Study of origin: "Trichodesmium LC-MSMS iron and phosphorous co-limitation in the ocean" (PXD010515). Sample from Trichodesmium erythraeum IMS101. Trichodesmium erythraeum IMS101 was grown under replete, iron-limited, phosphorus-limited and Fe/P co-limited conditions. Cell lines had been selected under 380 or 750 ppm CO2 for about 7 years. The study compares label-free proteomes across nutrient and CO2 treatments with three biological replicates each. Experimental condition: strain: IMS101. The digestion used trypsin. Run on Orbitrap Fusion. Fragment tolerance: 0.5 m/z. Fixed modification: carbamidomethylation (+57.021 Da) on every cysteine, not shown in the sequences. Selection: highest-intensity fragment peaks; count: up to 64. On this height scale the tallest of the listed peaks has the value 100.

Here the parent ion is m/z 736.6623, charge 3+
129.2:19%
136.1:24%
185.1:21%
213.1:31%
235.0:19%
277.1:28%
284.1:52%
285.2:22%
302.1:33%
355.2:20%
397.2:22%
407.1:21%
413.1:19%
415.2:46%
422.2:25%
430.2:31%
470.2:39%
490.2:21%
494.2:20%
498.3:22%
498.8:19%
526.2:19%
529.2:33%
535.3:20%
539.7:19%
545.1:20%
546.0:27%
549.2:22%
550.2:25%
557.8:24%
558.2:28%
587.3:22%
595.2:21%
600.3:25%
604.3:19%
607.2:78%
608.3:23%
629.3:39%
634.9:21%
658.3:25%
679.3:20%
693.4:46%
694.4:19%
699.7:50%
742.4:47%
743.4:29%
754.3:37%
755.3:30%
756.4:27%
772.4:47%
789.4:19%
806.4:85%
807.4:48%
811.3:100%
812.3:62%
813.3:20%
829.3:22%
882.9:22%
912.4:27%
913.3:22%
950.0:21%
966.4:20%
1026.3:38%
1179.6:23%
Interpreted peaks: imm Y at 136.1, b2-H2O at 213.1, b3-H2O at 284.1, b3 at 302.1, b4-H2O at 397.2, b4 at 415.2, y3 at 422.2, y4 at 550.2, y10++ at 587.3, y5 at 607.2, y5 isotope at 608.3, b12++ at 699.7, y6 at 754.3, y7 at 811.3, y7 isotope at 812.3, y8 at 912.4, y9 at 1026.3
Possible sequences:
#1 ETAIIYEQSM(ox)NTGFGQSCR (prob. 99%)
Explained intensity: 36%
Bond coverage: 10 of 18
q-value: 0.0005
Protein match: thiosulfate sulfurtransferase (Tery_4532, Q10W62)
Protein's organism: Trichodesmium erythraeum
Residues the ladder does not order: E1-A3, I5-S9, S17-R19